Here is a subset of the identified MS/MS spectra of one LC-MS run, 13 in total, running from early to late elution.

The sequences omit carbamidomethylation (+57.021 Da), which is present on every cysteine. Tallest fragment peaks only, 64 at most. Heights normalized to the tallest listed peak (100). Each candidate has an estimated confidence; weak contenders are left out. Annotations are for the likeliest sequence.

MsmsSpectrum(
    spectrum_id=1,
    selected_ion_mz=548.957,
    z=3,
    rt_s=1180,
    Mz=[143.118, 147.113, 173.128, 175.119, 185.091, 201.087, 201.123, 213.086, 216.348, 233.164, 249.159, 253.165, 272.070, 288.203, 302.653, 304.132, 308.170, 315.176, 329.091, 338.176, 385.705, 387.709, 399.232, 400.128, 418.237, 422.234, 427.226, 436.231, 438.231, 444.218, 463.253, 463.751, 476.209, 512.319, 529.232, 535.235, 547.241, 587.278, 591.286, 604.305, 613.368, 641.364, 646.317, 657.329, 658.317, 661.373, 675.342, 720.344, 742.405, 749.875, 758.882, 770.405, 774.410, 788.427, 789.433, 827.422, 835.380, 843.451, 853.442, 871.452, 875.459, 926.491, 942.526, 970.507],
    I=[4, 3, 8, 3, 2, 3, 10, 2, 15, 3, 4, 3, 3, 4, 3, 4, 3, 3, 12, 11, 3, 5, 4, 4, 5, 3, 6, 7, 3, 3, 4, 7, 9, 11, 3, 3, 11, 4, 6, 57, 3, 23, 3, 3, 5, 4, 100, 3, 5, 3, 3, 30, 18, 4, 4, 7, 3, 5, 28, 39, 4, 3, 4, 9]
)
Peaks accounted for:
y1	147.113
internal TV-CO	173.128
internal TV	201.123
b2-NH3	253.165
y5 2+	302.653
y6 2+	338.176
b6 2+	385.705
y7 2+	387.709
b3	399.232
y3	418.237
b7-H2O 2+	427.226
b7 2+	436.231
y8 2+	438.231
b4	512.319
y5-NH3	587.278
y5	604.305
a5	613.368
b5	641.364
y6-H2O	657.329
y6-NH3	658.317
y6	675.342
a6	742.405
b13 2+	749.875
b6	770.405
y7	774.410
a7	843.451
b7-H2O	853.442
b7	871.452
y8	875.459
a8	942.526
b8	970.507
Possible sequences:
#1 IRELEETVAGERDK (confidence 99%)
Molecular formula: C68H117N21O26; Calculated monoisotopic mass: 1643.8479 Da; Explained intensity: 74%; Backbone bonds with an ion: 9 of 13

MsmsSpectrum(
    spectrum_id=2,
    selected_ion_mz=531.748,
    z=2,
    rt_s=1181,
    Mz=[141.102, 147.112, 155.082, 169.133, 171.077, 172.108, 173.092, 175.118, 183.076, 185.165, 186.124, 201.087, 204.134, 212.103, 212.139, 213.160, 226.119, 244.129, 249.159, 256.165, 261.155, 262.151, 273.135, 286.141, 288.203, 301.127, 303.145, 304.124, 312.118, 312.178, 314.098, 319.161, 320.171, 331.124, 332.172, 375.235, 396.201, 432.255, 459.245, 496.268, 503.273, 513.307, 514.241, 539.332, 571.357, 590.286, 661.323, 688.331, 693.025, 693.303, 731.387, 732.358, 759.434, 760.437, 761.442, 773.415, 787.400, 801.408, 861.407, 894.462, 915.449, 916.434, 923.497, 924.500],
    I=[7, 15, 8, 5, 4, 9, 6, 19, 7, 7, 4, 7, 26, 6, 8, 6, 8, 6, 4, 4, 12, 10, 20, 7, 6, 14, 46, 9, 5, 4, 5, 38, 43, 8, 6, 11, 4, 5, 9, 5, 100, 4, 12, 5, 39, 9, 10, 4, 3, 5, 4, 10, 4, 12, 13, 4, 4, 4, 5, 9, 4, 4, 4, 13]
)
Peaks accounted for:
y1	175.118
y2	262.151
b3-H2O	314.098
y3	375.235
y5	571.357
y6	731.387
Possible sequences:
#1 ESDCPVLSR (confidence 90%)
Molecular formula: C42H71N13O17S; Calculated monoisotopic mass: 1061.4812 Da; Explained intensity: 12%; Backbone bonds with an ion: 5 of 8

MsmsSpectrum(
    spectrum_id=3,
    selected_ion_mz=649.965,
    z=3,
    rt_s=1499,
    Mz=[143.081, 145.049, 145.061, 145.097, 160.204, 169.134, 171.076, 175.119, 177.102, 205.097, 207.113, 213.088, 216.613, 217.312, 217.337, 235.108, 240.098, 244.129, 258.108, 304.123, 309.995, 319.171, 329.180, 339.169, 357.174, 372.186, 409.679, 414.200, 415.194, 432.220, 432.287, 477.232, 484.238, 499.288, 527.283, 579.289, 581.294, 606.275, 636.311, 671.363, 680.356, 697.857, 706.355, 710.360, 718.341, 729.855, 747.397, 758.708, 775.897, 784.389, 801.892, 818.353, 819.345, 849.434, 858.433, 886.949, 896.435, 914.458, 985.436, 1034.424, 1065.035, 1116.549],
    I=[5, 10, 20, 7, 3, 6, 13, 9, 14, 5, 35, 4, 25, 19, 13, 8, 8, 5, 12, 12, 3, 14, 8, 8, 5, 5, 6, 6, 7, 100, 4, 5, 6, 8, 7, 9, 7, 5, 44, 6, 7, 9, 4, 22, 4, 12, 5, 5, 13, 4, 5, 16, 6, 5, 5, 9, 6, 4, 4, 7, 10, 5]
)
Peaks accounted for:
a2	207.113
b2	235.108
y2-NH3	244.129
y3-H2O	372.186
y7 2+	409.679
y4	477.232
y5	606.275
b6	718.341
y7	818.353
b8	914.458
y9	1034.424
Possible sequences:
#1 SFPKEEPVTDPDESENK (confidence 90%)
Molecular formula: C83H126N20O34; Calculated monoisotopic mass: 1946.8745 Da; Explained intensity: 15%; Backbone bonds with an ion: 6 of 16

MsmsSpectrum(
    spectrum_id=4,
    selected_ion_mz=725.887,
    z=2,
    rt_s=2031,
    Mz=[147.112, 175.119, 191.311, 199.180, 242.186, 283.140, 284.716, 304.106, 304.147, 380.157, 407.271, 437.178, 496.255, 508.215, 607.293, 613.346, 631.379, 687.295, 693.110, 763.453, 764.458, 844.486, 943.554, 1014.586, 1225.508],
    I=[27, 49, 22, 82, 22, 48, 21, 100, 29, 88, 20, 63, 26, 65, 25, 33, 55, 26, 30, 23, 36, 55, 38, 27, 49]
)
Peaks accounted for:
y1	147.112
internal IK	242.186
internal PGGA	283.140
b4	380.157
b5	437.178
b6	508.215
y13 2+	613.346
y6	631.379
y8	844.486
y9	943.554
y10	1014.586
Possible sequences:
#1 [Gln->pyro-Glu]-QNPGGAVNVGADIKK (confidence 99%)
Molecular formula: C62H103N19O21; Calculated monoisotopic mass: 1449.7576 Da; Explained intensity: 49%; Backbone bonds with an ion: 7 of 14

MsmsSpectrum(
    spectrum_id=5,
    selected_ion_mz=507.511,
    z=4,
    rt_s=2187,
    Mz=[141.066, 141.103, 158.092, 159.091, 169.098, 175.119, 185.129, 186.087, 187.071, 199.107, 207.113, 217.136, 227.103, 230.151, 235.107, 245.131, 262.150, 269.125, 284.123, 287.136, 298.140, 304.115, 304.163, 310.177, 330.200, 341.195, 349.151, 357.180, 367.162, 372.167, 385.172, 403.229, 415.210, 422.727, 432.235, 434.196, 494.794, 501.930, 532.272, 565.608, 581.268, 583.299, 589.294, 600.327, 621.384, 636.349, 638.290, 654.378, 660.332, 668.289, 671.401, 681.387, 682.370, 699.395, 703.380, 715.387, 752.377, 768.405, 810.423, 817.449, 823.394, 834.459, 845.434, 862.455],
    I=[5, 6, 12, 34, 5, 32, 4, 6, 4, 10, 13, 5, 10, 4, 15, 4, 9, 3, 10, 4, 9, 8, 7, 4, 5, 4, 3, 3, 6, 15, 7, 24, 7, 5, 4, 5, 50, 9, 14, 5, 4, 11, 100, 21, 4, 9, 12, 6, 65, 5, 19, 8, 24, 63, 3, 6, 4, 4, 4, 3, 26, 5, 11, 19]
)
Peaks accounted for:
a2	158.092
immonium W	159.091
y1	175.119
b2	186.087
internal PAD	284.123
internal PEA	298.140
y9 3+	330.200
b3	372.167
internal PEAS	385.172
y9 2+	494.794
y5	621.384
y12 2+	636.349
y14 2+	715.387
Possible sequences:
#1 NAWPEASPADPGGRPHLVR (confidence 90%)
Molecular formula: C89H135N29O26; Calculated monoisotopic mass: 2026.0133 Da; Explained intensity: 24%; Backbone bonds with an ion: 7 of 18
Likely co-fragmented peptide: QFRPAVYAGEVER, 3+, precursor 507.93. Ions: y2 304.163, y3 403.229, b3 432.235, y4 532.272, y5 589.294, b5 600.327, y6 660.332, b6 699.395, y7 823.394, b7 862.455

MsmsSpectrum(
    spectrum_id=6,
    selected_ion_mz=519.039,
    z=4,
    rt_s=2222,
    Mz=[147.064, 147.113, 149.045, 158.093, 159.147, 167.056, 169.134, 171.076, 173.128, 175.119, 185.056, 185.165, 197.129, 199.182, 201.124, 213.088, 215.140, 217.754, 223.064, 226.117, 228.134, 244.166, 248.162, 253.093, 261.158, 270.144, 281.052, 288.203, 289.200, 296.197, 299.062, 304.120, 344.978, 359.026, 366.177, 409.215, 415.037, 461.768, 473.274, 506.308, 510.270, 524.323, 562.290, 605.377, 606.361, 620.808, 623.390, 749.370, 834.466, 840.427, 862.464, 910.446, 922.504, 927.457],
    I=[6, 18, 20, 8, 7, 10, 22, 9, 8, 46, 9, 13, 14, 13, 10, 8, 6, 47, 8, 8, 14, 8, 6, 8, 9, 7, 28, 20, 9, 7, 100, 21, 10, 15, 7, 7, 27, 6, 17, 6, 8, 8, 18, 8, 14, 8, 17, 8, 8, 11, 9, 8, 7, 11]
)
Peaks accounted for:
y1	147.113
y4-H2O 2+	228.134
y2	248.162
y4	473.274
b5-H2O	506.308
b5	524.323
y10 2+	562.290
b6-H2O	605.377
b6-NH3	606.361
b6	623.390
y7	840.427
y8	927.457
Possible sequences:
#1 QAKPVVVLDPVSTHEPQTK (confidence 90%)
Molecular formula: C92H153N25O29; Calculated monoisotopic mass: 2072.1266 Da; Explained intensity: 19%; Backbone bonds with an ion: 8 of 18

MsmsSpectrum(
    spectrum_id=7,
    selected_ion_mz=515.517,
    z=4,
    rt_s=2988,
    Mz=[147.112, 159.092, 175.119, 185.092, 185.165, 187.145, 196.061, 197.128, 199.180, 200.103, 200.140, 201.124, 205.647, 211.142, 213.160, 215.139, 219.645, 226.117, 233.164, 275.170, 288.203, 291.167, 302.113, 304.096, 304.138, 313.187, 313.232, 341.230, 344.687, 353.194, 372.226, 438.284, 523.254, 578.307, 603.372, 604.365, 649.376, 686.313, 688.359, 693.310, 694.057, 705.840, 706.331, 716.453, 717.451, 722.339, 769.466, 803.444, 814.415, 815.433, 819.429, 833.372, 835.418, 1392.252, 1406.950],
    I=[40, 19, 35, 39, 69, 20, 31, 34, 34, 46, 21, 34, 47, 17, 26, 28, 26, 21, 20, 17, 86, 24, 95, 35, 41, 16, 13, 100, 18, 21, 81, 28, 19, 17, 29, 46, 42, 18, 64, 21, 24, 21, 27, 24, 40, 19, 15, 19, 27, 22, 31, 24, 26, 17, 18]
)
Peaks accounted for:
y1	147.112
b4 2+	219.645
y3	291.167
a3	313.232
b3	341.230
b4	438.284
y5	523.254
b6	649.376
y6	686.313
y12 2+	705.840
y7	833.372
Possible sequences:
#1 LRAPPNPTLEHFYMTSGK (confidence 90%)
Molecular formula: C93H143N25O26S; Calculated monoisotopic mass: 2058.0357 Da; Explained intensity: 20%; Backbone bonds with an ion: 8 of 17

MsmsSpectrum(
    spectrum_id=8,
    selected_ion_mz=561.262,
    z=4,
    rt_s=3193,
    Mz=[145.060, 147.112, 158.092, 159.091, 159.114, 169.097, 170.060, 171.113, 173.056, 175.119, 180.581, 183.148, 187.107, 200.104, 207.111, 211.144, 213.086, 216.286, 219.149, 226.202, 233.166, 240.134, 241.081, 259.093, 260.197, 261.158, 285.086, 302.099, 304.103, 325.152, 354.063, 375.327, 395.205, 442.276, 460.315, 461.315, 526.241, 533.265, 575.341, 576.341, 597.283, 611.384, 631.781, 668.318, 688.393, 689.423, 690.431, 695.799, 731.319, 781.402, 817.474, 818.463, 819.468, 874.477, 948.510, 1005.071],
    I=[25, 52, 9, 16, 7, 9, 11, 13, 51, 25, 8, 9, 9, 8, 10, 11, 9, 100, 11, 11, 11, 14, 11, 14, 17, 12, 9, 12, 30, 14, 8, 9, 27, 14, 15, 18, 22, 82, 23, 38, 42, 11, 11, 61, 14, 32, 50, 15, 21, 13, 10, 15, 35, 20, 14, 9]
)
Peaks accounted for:
a2	145.060
y1-NH3	158.092
b2	173.056
y1	175.119
y3	395.205
y4	526.241
y5	597.283
b12 2+	631.781
y6	668.318
b13 2+	695.799
b14 2+	731.319
y7	781.402
Possible sequences:
#1 DGSGSVEHHELNQAIAAMGYR (confidence 90%)
Molecular formula: C93H144N30O33S; Calculated monoisotopic mass: 2241.0233 Da; Explained intensity: 27%; Backbone bonds with an ion: 9 of 20

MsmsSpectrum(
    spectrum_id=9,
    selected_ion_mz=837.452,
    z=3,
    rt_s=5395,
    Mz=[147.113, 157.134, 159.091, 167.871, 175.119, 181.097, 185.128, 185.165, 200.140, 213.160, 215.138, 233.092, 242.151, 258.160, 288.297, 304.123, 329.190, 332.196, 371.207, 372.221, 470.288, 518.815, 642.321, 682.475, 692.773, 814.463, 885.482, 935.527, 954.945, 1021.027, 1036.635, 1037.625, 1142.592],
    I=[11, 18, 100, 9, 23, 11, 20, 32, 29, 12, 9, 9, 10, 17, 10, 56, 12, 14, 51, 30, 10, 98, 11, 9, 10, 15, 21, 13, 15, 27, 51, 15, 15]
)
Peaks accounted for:
a2	157.134
immonium W	159.091
y1	175.119
b2	185.128
internal LT	215.138
b3	371.207
y8 2+	470.288
y9 2+	518.815
b6	642.321
y16 2+	885.482
y19 2+	1021.027
y9	1036.635
Possible sequences:
#1 LAWVGDVFTTTPADPRPLTSPLR (confidence 90%)
Molecular formula: C115H180N30O33; Calculated monoisotopic mass: 2509.3329 Da; Explained intensity: 55%; Backbone bonds with an ion: 8 of 22

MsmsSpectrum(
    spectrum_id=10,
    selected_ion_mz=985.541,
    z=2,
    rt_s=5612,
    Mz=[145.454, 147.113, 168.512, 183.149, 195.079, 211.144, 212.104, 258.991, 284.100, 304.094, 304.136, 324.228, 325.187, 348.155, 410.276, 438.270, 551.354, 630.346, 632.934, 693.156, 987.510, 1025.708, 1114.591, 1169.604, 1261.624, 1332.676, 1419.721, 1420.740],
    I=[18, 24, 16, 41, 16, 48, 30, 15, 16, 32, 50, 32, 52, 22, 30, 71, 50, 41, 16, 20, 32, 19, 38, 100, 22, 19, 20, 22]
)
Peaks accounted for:
y1	147.113
a2	183.149
b2	211.144
b3	325.187
a4	410.276
b4	438.270
b5	551.354
y9	1114.591
y11	1332.676
y12	1419.721
Possible sequences:
#1 IPNILSAFPHLQEYTVK (confidence 90%)
Molecular formula: C93H144N22O25; Calculated monoisotopic mass: 1969.0673 Da; Explained intensity: 43%; Backbone bonds with an ion: 7 of 16

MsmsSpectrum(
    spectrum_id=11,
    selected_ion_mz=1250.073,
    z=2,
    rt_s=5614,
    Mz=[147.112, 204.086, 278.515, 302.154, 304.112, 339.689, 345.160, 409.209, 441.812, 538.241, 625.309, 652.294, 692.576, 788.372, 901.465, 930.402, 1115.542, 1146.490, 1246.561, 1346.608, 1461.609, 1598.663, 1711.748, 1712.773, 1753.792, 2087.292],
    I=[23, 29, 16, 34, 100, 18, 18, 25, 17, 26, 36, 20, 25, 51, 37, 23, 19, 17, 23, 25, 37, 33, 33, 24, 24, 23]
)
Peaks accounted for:
y1	147.112
b3	302.154
internal SSE	304.112
y3	409.209
y4	538.241
b6	625.309
y5	652.294
b7	788.372
b8	901.465
y7	930.402
y9	1146.490
y11	1346.608
y12	1461.609
y13	1598.663
y14	1711.748
Possible sequences:
#1 AVMVSHYIHDLSSEMFNEFDK (confidence 99%)
Molecular formula: C111H163N27O35S2; Calculated monoisotopic mass: 2498.1246 Da; Explained intensity: 69%; Backbone bonds with an ion: 12 of 20

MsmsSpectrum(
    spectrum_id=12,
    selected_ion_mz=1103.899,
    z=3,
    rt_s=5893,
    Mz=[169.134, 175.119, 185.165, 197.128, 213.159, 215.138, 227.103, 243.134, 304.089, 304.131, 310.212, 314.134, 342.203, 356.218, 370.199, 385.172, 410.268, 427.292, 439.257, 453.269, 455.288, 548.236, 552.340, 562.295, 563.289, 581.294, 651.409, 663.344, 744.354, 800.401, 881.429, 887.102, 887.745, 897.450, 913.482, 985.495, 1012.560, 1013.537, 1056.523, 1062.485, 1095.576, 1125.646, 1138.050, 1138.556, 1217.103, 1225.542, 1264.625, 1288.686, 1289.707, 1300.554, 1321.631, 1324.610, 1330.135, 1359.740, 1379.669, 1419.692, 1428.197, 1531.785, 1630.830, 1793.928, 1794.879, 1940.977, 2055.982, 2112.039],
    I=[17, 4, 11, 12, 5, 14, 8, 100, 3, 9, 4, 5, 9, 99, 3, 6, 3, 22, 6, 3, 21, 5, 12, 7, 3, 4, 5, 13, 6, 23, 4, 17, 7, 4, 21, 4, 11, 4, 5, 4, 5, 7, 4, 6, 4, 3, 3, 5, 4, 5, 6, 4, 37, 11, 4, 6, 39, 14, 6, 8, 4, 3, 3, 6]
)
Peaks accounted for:
internal VP-CO	169.134
y1	175.119
internal LV-CO	185.165
internal VP	197.128
internal LV	213.159
a2	215.138
internal PE	227.103
b2	243.134
internal LVP	310.212
internal PES	314.134
internal ELV	342.203
b3	356.218
internal PESA	385.172
a4	427.292
internal ELVP	439.257
b4	455.288
internal PESAY	548.236
b5	552.340
y5	562.295
internal PVPESA	581.294
b6	651.409
y6	663.344
y7	800.401
y16 2+	897.450
y8	913.482
y27 3+	985.495
y9	1012.560
y19 2+	1056.523
y10	1125.646
y20 2+	1138.050
y20 2+ M+1	1138.556
y22 2+	1217.103
y11	1288.686
y24-NH3 2+	1321.631
y24 2+	1330.135
y12	1359.740
y25 2+	1379.669
y26-NH3 2+	1419.692
y26 2+	1428.197
y14	1531.785
y15	1630.830
y16	1793.928
y17	1940.977
y19	2112.039
Possible sequences:
#1 LELVPVPESAYGNFYVGDAYLVLHTTQASR (confidence 99%)
Molecular formula: C152H229N37O46; Calculated monoisotopic mass: 3308.6717 Da; Explained intensity: 86%; Backbone bonds with an ion: 21 of 29

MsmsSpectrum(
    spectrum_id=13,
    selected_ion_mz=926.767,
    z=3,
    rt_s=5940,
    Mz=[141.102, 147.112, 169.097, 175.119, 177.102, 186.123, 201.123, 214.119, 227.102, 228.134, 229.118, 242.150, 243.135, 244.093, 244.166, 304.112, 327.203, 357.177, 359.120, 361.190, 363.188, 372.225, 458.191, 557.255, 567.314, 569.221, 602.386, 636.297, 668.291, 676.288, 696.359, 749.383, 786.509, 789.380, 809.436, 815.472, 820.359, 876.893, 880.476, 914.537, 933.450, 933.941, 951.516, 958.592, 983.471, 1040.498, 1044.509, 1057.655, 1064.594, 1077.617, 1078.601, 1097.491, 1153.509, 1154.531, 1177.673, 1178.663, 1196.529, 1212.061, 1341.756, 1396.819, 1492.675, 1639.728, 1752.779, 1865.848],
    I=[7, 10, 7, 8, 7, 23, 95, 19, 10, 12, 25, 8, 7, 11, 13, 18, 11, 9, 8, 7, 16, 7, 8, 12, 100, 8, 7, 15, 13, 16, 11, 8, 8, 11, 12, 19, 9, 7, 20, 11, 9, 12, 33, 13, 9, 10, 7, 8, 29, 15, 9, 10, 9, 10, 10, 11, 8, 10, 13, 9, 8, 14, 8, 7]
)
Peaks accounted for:
y1	147.112
a2	201.123
b2	229.118
internal LNV	327.203
b3	357.177
internal QDD	359.120
y3	363.188
internal DDLN	458.191
b5-H2O	569.221
y5	636.297
y6	749.383
y14 2+	820.359
y15 2+	876.893
y16 2+	933.450
y10	1153.509
y14	1639.728
y15	1752.779
y16	1865.848
Possible sequences:
#1 DLQDDLNVIIFSDHGMTDISWTDK (confidence 90%)
Molecular formula: C121H184N30O43S; Calculated monoisotopic mass: 2777.2854 Da; Explained intensity: 30%; Backbone bonds with an ion: 10 of 23
Likely co-fragmented peptide: NDANPETHAFVTSPEIVTALAIAGTLK, 3+, precursor 927.49. Ions: y6 602.386, y8 786.509, y10 958.592, y11 1057.655, b11 1196.529

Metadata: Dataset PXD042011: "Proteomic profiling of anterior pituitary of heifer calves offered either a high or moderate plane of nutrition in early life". The sample was sourced from Bos taurus. Experimental condition: material: anterior pituitary; time: 21 weeks of age. The proteins underwent trypsin digestion. Spectra from Q Exactive HF, fragmentation method HCD.